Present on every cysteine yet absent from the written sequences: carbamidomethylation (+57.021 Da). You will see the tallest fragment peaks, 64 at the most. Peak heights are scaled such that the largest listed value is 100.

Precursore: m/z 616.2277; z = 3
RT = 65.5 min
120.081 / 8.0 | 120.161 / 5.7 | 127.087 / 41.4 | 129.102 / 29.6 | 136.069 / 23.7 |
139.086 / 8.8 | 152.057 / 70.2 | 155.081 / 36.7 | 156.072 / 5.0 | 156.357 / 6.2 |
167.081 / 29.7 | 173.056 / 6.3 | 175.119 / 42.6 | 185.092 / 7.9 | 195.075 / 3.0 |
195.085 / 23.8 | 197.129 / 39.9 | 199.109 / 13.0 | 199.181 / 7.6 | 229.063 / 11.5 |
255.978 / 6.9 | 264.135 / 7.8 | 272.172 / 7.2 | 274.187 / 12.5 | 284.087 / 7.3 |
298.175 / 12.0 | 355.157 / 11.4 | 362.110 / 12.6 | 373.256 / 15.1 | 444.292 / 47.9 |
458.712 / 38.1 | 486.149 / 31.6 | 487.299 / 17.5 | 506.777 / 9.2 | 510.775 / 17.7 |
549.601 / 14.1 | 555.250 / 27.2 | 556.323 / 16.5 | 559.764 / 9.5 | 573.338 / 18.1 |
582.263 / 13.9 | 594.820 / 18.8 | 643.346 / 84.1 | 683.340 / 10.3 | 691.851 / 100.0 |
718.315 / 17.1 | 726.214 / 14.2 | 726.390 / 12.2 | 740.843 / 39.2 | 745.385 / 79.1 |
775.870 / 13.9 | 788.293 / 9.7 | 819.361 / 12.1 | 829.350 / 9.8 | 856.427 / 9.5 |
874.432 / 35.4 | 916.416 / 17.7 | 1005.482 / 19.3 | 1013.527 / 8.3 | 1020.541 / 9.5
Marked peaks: y1 +R = 175.119, y2 +V = 274.187, y3 +V = 373.256, y4 +A = 444.292, y5 +E = 573.338, y7 +GD = 745.385, y8 +E = 874.432, y9 +M = 1005.482, y8-H2O = 856.427
ID: EEAS(ph)DDDMEGDEAVVR
Certainty: confident
Modifications: phosphorylation on S4 | Precursor mass error: +0.0 ppm | Bonds covered: 8 of 15 | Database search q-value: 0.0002 | Neutral mass: 1845.661 Da | Order taken from the database: E1-D7, G10-D11

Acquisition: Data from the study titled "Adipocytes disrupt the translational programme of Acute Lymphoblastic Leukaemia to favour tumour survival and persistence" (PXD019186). organism=Homo sapiens. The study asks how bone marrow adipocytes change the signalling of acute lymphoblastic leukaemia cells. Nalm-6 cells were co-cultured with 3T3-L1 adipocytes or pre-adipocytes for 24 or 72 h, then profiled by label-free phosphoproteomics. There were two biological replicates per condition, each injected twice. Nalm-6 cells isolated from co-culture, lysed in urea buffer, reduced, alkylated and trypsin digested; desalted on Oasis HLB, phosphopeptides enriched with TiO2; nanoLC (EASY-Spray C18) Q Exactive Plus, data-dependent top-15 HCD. Conditions of this sample: strain: Nalm-6; material: leukaemia cells isolated from co-culture; health: acute lymphoblastic leukaemia; medium: RPMI 1640 with 10% FBS; extract: phosphopeptides (TiO2 enrichment). Digestion was done with trypsin.